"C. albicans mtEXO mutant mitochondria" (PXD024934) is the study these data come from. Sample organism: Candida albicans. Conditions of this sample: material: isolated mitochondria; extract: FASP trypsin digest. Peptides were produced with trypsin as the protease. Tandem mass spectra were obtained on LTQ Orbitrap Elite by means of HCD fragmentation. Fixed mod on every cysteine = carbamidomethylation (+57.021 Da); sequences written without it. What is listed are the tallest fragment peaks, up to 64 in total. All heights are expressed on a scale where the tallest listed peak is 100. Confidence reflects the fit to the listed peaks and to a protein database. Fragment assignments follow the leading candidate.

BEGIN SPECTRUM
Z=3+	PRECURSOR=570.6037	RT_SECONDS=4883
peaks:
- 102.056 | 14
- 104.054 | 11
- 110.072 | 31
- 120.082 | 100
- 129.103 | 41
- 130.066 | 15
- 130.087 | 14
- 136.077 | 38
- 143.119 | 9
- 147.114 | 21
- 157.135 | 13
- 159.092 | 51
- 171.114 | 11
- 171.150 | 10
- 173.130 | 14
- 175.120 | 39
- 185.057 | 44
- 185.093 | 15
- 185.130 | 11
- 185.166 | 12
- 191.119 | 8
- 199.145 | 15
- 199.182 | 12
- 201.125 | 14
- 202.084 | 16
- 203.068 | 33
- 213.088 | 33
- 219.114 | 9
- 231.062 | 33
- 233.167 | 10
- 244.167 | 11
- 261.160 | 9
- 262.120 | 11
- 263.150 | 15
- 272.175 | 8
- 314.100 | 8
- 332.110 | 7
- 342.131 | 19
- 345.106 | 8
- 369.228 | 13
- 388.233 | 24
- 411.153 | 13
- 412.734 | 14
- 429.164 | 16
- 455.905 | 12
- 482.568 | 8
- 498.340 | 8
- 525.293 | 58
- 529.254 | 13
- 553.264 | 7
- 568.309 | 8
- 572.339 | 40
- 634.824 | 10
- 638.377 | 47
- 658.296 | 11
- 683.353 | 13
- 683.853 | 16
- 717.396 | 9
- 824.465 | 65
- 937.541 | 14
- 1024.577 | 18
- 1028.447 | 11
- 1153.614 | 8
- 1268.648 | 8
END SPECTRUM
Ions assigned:
102.056  imm(E)
110.072  imm(H)
159.092  imm(W)
175.120  y1
203.068  a2
231.062  b2
263.150  y4(2+)
314.100  DES-H2O internal
332.110  DES internal
342.131  PDE internal
345.106  b3
388.233  y3
412.734  y6(2+)
429.164  PDES internal
455.905  y11(3+)
525.293  y4
568.309  y9-H2O(2+)
634.824  y10(2+)
638.377  y5
683.353  y11(2+)
683.853  y11(2+)+i
824.465  y6
937.541  y7
1024.577  y8
1153.614  y9
1268.648  y10
Sequences that fit:
- DDNPDESIWLHNVR (high, 99%)
Modifications: none | Error: +5.1 ppm | Matched intensity: 47% | Backbone bonds with an ion: 11 of 13 | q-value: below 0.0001 | Protein: Ist2p (IST2, A0A1D8PE41) | Protein positions: 469-482 | Measured neutral mass: 1708.789 Da | Residues whose order the peaks leave open: N12-V13